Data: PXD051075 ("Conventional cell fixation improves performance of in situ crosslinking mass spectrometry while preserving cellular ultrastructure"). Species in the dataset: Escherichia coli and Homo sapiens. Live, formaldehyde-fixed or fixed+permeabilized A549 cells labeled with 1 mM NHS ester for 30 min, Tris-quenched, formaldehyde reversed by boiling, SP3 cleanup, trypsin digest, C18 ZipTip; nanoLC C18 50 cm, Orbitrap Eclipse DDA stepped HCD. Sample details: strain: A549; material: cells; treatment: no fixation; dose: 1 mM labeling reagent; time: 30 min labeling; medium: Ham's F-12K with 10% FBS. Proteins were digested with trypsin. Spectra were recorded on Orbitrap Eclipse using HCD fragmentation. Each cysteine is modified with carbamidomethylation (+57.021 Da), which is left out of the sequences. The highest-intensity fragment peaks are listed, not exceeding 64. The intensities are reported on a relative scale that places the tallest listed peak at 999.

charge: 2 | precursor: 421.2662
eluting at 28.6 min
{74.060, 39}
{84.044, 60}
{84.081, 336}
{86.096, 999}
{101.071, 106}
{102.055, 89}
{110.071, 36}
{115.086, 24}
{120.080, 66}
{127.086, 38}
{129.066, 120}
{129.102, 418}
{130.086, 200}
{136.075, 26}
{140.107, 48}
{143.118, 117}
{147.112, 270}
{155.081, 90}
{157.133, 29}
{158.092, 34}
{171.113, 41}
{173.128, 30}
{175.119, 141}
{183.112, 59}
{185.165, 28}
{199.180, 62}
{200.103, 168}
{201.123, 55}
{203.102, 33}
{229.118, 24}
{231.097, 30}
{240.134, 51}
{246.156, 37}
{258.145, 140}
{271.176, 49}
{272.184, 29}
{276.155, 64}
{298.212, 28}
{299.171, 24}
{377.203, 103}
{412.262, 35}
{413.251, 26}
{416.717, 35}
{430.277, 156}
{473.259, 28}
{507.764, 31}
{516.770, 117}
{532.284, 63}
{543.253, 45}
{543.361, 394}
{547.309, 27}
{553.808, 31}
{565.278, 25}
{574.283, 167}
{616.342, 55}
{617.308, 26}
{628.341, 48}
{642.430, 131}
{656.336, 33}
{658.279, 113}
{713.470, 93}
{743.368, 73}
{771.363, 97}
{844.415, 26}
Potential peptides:
#1 GAAVIK(prop)AR (confidence 90%)
Calculated monoisotopic mass: 840.5181 Da
Mass error: -0.3 ppm
Intensity explained: 43%
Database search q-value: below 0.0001
Organism: Homo sapiens
Precursor neutral mass: 840.518 Da
Residues the ladder does not order: G1-A2
Fragment annotation:
{74.060, 39} unassigned
{84.044, 60} unassigned
{84.081, 336} unassigned
{86.096, 999} Imm-L/I
{101.071, 106} a(2)
{102.055, 89} unassigned
{110.071, 36} unassigned
{115.086, 24} unassigned
{120.080, 66} unassigned
{127.086, 38} unassigned
{129.066, 120} b(2)
{129.102, 418} unassigned
{130.086, 200} unassigned
{136.075, 26} unassigned
{140.107, 48} unassigned
{143.118, 117} int. AV-CO
{147.112, 270} unassigned
{155.081, 90} unassigned
{157.133, 29} unassigned
{158.092, 34} y(1)-NH3
{171.113, 41} int. AV
{173.128, 30} unassigned
{175.119, 141} y(1)
{183.112, 59} unassigned
{185.165, 28} unassigned
{199.180, 62} unassigned
{200.103, 168} b(3)
{201.123, 55} unassigned
{203.102, 33} unassigned
{229.118, 24} unassigned
{231.097, 30} unassigned
{240.134, 51} unassigned
{246.156, 37} y(2)
{258.145, 140} unassigned
{271.176, 49} a(4)
{272.184, 29} y(4)++
{276.155, 64} unassigned
{298.212, 28} int. IK(prop)
{299.171, 24} b(4)
{377.203, 103} unassigned
{412.262, 35} unassigned
{413.251, 26} y(3)-NH3
{416.717, 35} unassigned
{430.277, 156} y(3)
{473.259, 28} unassigned
{507.764, 31} unassigned
{516.770, 117} unassigned
{532.284, 63} unassigned
{543.253, 45} unassigned
{543.361, 394} y(4)
{547.309, 27} unassigned
{553.808, 31} unassigned
{565.278, 25} unassigned
{574.283, 167} unassigned
{616.342, 55} unassigned
{617.308, 26} unassigned
{628.341, 48} unassigned
{642.430, 131} y(5)
{656.336, 33} unassigned
{658.279, 113} unassigned
{713.470, 93} y(6)
{743.368, 73} unassigned
{771.363, 97} unassigned
{844.415, 26} unassigned